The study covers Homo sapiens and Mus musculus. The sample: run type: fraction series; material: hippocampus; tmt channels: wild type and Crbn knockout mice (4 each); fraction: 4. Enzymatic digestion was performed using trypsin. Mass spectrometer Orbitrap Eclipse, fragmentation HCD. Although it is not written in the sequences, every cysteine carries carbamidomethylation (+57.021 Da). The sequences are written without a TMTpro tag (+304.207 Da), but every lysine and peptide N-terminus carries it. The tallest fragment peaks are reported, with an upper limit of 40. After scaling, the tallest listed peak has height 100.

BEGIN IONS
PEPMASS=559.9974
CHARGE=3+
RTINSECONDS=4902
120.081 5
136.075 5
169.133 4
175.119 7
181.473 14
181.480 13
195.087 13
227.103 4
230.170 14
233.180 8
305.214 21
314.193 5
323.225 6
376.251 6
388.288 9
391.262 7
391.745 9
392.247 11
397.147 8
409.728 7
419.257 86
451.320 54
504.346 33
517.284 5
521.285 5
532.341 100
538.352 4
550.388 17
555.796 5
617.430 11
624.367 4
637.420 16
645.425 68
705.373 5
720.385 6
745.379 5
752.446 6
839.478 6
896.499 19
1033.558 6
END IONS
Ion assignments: 451.320 is y1, 550.388 is y2, 637.420 is y3, 752.446 is y4, 839.478 is y5, 896.499 is y6, 1033.558 is y7, 517.284 is y7²⁺, 419.257 is b1, 532.341 is b2, 645.425 is b3, 391.745 is b4²⁺, 521.285 is b7²⁺, 555.796 is b8-H2O²⁺, 391.262 is a1, 504.346 is a2, 617.430 is a3, 195.087 is int. HG, 397.147 is int. HGSD, 305.214 is intact tag
ID: NIIHGSDSVK - 99%
Modified residues: only the fixed ones
Bond coverage: 9 of 9
Measured neutral mass: 1676.970 Da